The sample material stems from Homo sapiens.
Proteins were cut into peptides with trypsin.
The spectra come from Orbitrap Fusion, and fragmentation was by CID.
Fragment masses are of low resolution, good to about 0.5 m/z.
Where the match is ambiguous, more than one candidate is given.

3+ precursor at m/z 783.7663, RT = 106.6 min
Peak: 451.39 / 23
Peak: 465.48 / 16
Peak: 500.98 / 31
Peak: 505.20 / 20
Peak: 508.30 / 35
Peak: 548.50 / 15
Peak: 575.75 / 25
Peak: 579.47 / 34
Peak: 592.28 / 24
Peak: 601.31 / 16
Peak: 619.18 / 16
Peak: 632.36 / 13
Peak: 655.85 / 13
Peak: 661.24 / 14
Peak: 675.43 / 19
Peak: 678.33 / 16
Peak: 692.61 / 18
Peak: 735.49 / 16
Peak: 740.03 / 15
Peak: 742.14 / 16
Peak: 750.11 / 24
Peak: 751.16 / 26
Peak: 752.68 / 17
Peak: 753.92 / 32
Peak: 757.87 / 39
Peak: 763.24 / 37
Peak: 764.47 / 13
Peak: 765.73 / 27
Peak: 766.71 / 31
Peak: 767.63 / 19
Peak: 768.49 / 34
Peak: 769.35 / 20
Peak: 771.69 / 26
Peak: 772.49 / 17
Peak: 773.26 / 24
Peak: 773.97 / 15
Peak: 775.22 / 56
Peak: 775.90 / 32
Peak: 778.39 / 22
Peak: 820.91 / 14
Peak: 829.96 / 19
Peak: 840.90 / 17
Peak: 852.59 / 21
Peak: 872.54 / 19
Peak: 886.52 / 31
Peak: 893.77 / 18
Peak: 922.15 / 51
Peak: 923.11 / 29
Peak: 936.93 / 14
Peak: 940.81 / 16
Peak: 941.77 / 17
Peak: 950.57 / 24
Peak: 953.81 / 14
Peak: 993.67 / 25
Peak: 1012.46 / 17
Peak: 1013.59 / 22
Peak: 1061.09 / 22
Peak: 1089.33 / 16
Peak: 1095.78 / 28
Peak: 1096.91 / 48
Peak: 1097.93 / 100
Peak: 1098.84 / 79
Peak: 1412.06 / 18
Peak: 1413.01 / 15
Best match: [TMTpro]-FIIHNALSHC[Carbamidomethyl]C[Carbamidomethyl]LAGK[TMTpro] (prob. 99%)
PTMs: a TMTpro tag on the N-terminus, carbamidomethylation on C10, carbamidomethylation on C11 and a TMTpro tag on K15 | Error: +1.2 ppm | Matched intensity: 19% | Backbone bonds with an ion: 11 of 14 | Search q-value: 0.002 | Protein: Calmodulin-regulated spectrin-associated protein 3 (CAMSAP3, Q9P1Y5) | Residues: 1123-1137 | Species: Homo sapiens | Residues whose order the peaks leave open: F1-I3, H4-N5
Peak assignments:
Peak: 451.39 / 23 y1
Peak: 465.48 / 16 b5 2+
Peak: 500.98 / 31 b6 2+
Peak: 505.20 / 20 ?
Peak: 508.30 / 35 y2
Peak: 548.50 / 15 b7-H2O 2+
Peak: 575.75 / 25 y7 2+
Peak: 579.47 / 34 y3
Peak: 592.28 / 24 ?
Peak: 601.31 / 16 b8 2+
Peak: 619.18 / 16 y8 2+
Peak: 632.36 / 13 ?
Peak: 655.85 / 13 ?
Peak: 661.24 / 14 ?
Peak: 675.43 / 19 y9 2+ or y4-NH3
Peak: 678.33 / 16 b3
Peak: 692.61 / 18 y4
Peak: 735.49 / 16 ?
Peak: 740.03 / 15 ?
Peak: 742.14 / 16 ?
Peak: 750.11 / 24 ?
Peak: 751.16 / 26 ?
Peak: 752.68 / 17 ?
Peak: 753.92 / 32 ?
Peak: 757.87 / 39 ?
Peak: 763.24 / 37 ?
Peak: 764.47 / 13 ?
Peak: 765.73 / 27 ?
Peak: 766.71 / 31 ?
Peak: 767.63 / 19 ?
Peak: 768.49 / 34 ?
Peak: 769.35 / 20 ?
Peak: 771.69 / 26 ?
Peak: 772.49 / 17 ?
Peak: 773.26 / 24 ?
Peak: 773.97 / 15 ?
Peak: 775.22 / 56 ?
Peak: 775.90 / 32 ?
Peak: 778.39 / 22 ?
Peak: 820.91 / 14 ?
Peak: 829.96 / 19 ?
Peak: 840.90 / 17 ?
Peak: 852.59 / 21 y5
Peak: 872.54 / 19 ?
Peak: 886.52 / 31 ?
Peak: 893.77 / 18 ?
Peak: 922.15 / 51 ?
Peak: 923.11 / 29 ?
Peak: 936.93 / 14 ?
Peak: 940.81 / 16 ?
Peak: 941.77 / 17 ?
Peak: 950.57 / 24 ?
Peak: 953.81 / 14 ?
Peak: 993.67 / 25 ?
Peak: 1012.46 / 17 y6
Peak: 1013.59 / 22 ?
Peak: 1061.09 / 22 ?
Peak: 1089.33 / 16 ?
Peak: 1095.78 / 28 ?
Peak: 1096.91 / 48 ?
Peak: 1097.93 / 100 ?
Peak: 1098.84 / 79 ?
Peak: 1412.06 / 18 ?
Peak: 1413.01 / 15 ?